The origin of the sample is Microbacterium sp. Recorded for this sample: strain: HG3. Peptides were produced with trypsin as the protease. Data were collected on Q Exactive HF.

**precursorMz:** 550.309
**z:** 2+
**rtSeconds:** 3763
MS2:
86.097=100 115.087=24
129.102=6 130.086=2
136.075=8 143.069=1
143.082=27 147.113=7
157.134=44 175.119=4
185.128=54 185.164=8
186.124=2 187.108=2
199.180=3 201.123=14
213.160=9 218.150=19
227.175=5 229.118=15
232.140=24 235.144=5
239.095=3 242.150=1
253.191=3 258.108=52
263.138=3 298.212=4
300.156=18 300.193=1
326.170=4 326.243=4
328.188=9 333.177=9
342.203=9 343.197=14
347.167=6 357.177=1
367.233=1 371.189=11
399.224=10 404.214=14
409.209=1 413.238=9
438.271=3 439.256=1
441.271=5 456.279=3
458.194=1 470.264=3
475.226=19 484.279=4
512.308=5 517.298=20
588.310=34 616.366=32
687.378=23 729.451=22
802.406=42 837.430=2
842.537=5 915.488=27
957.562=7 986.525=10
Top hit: LALDVLQDGR (0.99)
PTMs: none
Formula: C47H82N14O16
Bond coverage: 9 of 9
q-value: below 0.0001
Neutral mass: 1098.603 Da
Identified fragments: Imm-L/I 86.10; a2 157.13; y1 175.12; b2 185.13; internal VL-28 185.16; internal LD-28 201.12; internal VL 213.16; internal LD 229.12; y2 232.14; internal LQ 242.15; b3 298.21; internal ALD 300.16; internal LDV 328.19; y3 347.17; internal LQD 357.18; internal ALDV 399.22; b4 413.24; internal LDVL 441.27; y4-17 458.19; y4 475.23; b5 512.31; y5 588.31; y6 687.38; y7 802.41; y8 915.49; y9 986.53
Likely interfering peptide: AADLLVIADAK (2+), giving b2 143.08; y1 147.11; y2 218.15; b3 258.11; y3 333.18; b4 371.19; y4 404.21; b5 484.28; y5 517.30; y6 616.37; y7 729.45; y8 842.54; y9 957.56